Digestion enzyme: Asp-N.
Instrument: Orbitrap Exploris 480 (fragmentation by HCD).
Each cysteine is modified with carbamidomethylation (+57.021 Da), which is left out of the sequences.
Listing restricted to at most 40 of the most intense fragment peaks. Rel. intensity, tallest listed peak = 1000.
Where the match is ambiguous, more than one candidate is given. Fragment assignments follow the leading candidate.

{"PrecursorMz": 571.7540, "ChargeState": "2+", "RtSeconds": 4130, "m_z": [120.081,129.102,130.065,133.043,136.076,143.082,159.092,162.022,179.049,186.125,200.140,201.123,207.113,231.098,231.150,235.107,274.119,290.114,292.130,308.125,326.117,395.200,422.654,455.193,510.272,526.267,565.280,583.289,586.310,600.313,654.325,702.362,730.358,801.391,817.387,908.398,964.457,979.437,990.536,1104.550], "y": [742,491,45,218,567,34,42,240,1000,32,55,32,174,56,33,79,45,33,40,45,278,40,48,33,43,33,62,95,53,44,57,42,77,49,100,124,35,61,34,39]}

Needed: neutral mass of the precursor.
That works out to 1141.493 Da: (m/z − 1.00728) × 2.

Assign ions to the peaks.
179.049 y1+
326.117 y2+
908.398 y7+
979.437 y8+
235.107 b2+
526.267 b4+
583.289 b5+
817.387 b7+
964.457 b8+
565.280 b5-H2O+
207.113 a2+
200.140 int AK
274.119 int GSF-H2O
290.114 int YGS-H2O
292.130 int GSF
308.125 int YGS
455.193 int YGSF
120.081 F immonium
133.043 C(cam) immonium
136.076 Y immonium

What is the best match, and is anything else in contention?
YAKYGSFFC, 98%

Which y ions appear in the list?
y1, y2, y7 and y8.

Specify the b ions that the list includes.
b2, b4, b5, b7 and b8.

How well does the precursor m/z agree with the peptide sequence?
Calc. m/z 571.7524, error +2.8 ppm.

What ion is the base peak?
At m/z 179.049: y1+, corresponding to the last residue (C), charge 1+.